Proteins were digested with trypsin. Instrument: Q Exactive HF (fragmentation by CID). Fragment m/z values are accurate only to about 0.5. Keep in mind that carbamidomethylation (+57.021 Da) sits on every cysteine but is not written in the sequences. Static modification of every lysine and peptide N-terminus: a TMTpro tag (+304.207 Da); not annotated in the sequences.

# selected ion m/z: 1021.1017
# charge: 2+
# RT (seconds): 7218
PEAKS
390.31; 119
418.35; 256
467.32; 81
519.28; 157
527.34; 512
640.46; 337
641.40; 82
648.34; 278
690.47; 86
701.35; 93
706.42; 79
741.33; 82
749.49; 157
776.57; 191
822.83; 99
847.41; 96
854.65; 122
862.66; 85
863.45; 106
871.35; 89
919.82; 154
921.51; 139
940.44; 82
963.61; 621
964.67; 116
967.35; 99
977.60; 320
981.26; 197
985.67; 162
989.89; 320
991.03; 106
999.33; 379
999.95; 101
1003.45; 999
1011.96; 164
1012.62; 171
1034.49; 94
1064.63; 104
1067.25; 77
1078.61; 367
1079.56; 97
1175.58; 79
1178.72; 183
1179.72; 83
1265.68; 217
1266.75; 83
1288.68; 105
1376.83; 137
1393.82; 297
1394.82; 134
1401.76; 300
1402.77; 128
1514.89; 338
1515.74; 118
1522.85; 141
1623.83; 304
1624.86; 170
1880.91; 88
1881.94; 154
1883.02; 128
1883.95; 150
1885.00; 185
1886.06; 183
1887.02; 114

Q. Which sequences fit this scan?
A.
1. LTEQSNTPLLLPLAAR: almost certain, 99%

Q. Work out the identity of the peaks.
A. 527.34 (y5), 640.46 (y6), 963.61 (y9), 1064.63 (y10), 1178.72 (y11), 1265.68 (y12), 1393.82 (y13), 1522.85 (y14), 1623.83 (y15), 418.35 (b1), 519.28 (b2), 648.34 (b3), 776.57 (b4), 863.45 (b5), 977.60 (b6), 1078.61 (b7), 1175.58 (b8), 1288.68 (b9), 1401.76 (b10), 1514.89 (b11), 1376.83 (y13-NH3), 390.31 (a1), 1011.96 (precursor-H2O++), 641.40 (y6 iso1), 964.67 (y9 iso1), 1079.56 (b7 iso1), 1179.72 (y11 iso1), 1266.75 (y12 iso1), 1394.82 (y13 iso1), 1402.77 (b10 iso1), 1515.74 (b11 iso1), 1624.86 (y15 iso1)

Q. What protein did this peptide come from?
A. Isoform ZAKbeta of Mitogen-activated protein kinase kinase kinase 20 (MAP3K20, Q9NYL2-2), residues 322 to 337.

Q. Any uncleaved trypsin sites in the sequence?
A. Zero.

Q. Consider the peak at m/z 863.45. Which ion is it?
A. m/z 863.45 corresponds to b5, i.e. the first 5 residues (LTEQS), charge 1+.

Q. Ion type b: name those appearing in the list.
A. b1, b2, b3, b4, b5, b6, b7, b8, b9, b10 and b11.